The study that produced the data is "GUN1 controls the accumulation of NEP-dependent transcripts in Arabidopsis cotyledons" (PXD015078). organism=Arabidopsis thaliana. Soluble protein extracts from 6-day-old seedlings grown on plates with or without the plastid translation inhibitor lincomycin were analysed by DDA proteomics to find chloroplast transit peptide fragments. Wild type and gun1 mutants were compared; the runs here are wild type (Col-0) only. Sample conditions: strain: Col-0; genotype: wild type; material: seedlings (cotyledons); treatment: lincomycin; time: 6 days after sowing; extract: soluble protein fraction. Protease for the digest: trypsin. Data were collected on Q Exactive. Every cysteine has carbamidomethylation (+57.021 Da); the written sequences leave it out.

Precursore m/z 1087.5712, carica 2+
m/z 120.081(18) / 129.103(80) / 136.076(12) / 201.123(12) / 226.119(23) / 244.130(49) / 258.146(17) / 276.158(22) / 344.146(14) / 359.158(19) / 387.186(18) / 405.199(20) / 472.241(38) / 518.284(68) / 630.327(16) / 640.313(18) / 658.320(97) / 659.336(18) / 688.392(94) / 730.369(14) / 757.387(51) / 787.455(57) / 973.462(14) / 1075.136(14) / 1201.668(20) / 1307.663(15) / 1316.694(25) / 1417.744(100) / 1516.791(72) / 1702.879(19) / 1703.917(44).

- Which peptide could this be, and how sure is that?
  IDDKWVTDSDVIVGILEEK
How sure: near certain, 99%
Other possibilities: none

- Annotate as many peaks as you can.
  [(276.158, "y2"), (405.199, "y3"), (518.284, "y4"), (688.392, "y6"), (787.455, "y7"), (1201.668, "y11"), (1316.694, "y12"), (1417.744, "y13"), (1702.879, "y15"), (344.146, "b3"), (472.241, "b4"), (658.320, "b5"), (757.387, "b6"), (973.462, "b8"), (129.103, "y1-H2O"), (258.146, "y2-H2O"), (387.186, "y3-H2O"), (640.313, "b5-H2O"), (201.123, "a2"), (630.327, "a5"), (244.130, "DK internal"), (359.158, "DDK internal")]

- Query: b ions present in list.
  b3, b4, b5, b6 and b8.